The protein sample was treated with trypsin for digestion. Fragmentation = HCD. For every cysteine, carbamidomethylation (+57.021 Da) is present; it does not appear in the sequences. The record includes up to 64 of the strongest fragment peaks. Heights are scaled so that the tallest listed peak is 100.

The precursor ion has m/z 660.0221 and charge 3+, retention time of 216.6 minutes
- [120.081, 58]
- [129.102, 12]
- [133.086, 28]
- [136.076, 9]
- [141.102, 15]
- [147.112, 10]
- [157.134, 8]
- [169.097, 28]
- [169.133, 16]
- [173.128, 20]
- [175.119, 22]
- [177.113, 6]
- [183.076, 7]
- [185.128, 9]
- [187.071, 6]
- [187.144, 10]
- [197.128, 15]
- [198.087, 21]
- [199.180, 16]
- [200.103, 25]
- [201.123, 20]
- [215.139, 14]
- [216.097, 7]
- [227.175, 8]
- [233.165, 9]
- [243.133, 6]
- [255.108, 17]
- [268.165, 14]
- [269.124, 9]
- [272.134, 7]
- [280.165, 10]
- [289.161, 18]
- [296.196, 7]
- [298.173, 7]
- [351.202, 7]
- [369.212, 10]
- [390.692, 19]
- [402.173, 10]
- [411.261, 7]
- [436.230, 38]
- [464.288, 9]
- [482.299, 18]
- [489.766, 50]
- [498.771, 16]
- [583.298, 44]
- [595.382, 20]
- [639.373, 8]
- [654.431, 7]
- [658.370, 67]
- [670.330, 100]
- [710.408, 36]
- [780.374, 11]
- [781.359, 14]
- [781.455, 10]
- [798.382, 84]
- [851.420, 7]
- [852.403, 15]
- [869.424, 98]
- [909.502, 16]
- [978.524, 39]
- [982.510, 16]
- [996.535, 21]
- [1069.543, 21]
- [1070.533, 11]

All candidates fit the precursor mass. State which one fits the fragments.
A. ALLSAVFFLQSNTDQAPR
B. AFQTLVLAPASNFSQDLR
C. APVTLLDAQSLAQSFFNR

(C)
The b and y ion matches total 2 for A, 1 for B and 17 for C.

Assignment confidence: secure
Explained peaks: 120.081: imm. F, 141.102: a2, 157.134: int. LA-CO, 169.097: b2, 169.133: int. PV-CO, 173.128: int. VT-CO, 175.119: y1, 185.128: int. LA, 187.071: int. DA, 187.144: int. TL-CO, 197.128: int. PV, 198.087: int. QS-H2O, 199.180: int. LL-CO, 200.103: int. AQ, 201.123: int. VT, 215.139: int. TL, 216.097: int. QS, 227.175: int. LL, 268.165: b3, 272.134: y2-NH3, 280.165: int. PVT-H2O, 289.161: y2, 298.173: int. PVT, 351.202: b4-H2O, 369.212: b4, 390.692: y6-H2O++, 411.261: int. PVTL, 436.230: y3, 464.288: b5-H2O, 482.299: b5, 583.298: y4, 595.382: b6, 639.373: int. PVTLLD, 670.330: y5, 710.408: b7, 780.374: y6-H2O, 781.359: y6-NH3, 798.382: y6, 851.420: y7-H2O, 852.403: y7-NH3, 869.424: y7, 909.502: b9, 978.524: b10-H2O, 982.510: y8, 996.535: b10, 1069.543: y9